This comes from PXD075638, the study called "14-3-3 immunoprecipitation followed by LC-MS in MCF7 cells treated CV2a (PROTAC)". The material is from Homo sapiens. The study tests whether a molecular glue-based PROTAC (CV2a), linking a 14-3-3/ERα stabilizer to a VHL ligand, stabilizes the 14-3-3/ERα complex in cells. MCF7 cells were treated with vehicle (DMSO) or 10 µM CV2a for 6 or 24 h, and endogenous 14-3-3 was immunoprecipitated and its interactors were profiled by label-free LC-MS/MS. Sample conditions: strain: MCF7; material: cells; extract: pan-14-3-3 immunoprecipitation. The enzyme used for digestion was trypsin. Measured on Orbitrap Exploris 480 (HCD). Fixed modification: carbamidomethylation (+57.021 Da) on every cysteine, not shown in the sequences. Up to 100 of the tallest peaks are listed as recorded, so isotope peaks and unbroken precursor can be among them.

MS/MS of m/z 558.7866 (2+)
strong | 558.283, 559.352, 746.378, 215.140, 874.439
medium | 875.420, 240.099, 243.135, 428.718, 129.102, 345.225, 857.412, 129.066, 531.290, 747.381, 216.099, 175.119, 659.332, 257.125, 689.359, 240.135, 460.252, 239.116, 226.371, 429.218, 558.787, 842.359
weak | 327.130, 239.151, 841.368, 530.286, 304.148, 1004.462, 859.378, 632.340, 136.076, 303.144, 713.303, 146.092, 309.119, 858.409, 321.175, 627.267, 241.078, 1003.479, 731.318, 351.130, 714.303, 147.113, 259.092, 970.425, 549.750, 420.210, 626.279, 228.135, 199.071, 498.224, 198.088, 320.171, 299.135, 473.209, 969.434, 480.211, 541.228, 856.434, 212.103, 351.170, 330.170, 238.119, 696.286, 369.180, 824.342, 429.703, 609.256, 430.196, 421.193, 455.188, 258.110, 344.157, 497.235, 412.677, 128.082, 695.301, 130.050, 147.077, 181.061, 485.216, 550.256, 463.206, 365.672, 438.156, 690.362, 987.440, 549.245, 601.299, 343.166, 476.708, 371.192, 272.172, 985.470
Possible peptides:
* LEQGGTADGLR 99%
Mods: none
Formula: C45H77N15O18
Mass error: +1.4 ppm
Matched intensity: 36%
Measured neutral mass: 1115.559 Da
Order taken from the database: G9-L10
Matched peaks:
| m/z | ion |
|---|---|
| 175.12 | y(1) |
| 345.23 | y(3) |
| 460.25 | y(4) |
| 531.29 | y(5) |
| 632.34 | y(6) |
| 689.36 | y(7) |
| 746.38 | y(8) |
| 874.44 | y(9) |
| 1003.48 | y(10) |
| 243.14 | b(2) |
| 371.19 | b(3) |
| 856.43 | y(9)-H2O |
| 857.41 | y(9)-NH3 |
| 428.72 | y(9)-H2O++ |
| 985.47 | y(10)-H2O |
| 215.14 | a(2) |
| 558.79 | p++ |
| 198.09 | int(GGT-H2O) |
| 216.10 | int(GGT) |
| 344.16 | int(QGGT) |
| 429.22 | y(9)-H2O++ M+1 |
| 690.36 | y(7) M+1 |
| 747.38 | y(8) M+1 |
| 858.41 | y(9)-NH3 M+1 |